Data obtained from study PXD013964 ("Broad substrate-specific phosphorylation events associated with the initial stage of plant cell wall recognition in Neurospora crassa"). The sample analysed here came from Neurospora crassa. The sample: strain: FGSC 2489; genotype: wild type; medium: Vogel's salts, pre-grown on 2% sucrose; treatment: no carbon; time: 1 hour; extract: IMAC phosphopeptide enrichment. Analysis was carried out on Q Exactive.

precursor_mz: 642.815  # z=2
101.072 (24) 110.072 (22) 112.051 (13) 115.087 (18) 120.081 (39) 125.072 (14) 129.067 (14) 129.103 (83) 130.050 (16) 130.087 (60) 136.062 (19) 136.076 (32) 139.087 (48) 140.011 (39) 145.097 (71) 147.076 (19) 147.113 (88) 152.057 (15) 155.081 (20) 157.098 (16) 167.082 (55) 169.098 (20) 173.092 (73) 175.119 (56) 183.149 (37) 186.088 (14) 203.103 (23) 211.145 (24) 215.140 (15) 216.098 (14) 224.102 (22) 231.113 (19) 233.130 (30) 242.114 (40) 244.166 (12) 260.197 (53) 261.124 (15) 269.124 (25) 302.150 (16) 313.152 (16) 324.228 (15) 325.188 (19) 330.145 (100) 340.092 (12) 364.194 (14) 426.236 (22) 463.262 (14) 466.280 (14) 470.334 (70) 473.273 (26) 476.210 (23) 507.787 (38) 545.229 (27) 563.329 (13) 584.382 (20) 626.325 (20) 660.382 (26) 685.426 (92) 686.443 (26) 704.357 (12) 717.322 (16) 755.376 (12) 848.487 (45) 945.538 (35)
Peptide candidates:
1. TAS[Phospho]PYTNPIIK (98%)
Calculated monoisotopic mass: 1283.6163 Da
Precursor neutral mass: 1283.615 Da
Order not fixed by the main ion series: T1-A2, P8-I9
Interpreted peaks: 685.43 y(6), 147.11 y(1), 129.10 y(1)-18, 173.09 b(2), 145.10 a(2), 470.33 y(4), 130.09 y(1)-17, 260.20 y(2), 848.49 y(7), 242.11 b(3)-98, 507.79 y(9)-98^2+, 183.15 internal PI-28, 945.54 y(8), 136.08 imm Y, 233.13 internal PY-28, 473.27 y(8)^2+, 211.15 internal PI, 476.21 internal PYTN, 426.24 internal TNPI, 155.08 b(2)-18, 584.38 y(5), 325.19 internal NPI, 717.32 b(7)-98, 313.15 internal TNP, 261.12 internal PY, 324.23 internal PII, 216.10 internal TN, 340.09 b(3)